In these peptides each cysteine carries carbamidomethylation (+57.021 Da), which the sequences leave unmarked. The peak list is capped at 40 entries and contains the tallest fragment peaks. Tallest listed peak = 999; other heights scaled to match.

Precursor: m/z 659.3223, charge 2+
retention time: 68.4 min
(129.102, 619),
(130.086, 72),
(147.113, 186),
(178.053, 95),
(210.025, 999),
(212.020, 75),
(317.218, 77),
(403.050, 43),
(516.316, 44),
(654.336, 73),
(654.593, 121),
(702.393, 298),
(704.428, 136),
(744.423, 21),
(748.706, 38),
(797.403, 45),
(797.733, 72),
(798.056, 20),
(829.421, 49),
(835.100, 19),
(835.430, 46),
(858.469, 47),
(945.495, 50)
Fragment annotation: y1-H2O = 129.102; y1-NH3 = 130.086; y1 = 147.113; y3 = 317.218; y5 = 516.316; y7 = 744.423; y8 = 858.469; y9 = 945.495
Best hit: SGNNSNDLAQGLK (firm, 99%)
PTMs: none | Formula: C52H88N18O22 | Error: -1.5 ppm | Explained intensity: 34% | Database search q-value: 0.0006 | Organism: Pseudomonas putida | Measured neutral mass: 1316.630 Da

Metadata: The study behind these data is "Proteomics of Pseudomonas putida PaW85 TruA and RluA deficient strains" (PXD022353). Sample source (organism): Pseudomonas putida KT2440. Conditions of this sample: strain: PaW85 (KT2440 isogenic); material: whole cells; genotype: truA deletion; medium: M9 glucose + casamino acids; time: mid-log phase. Proteolytic enzyme: trypsin. What were the spectra measured on? LTQ Orbitrap XL.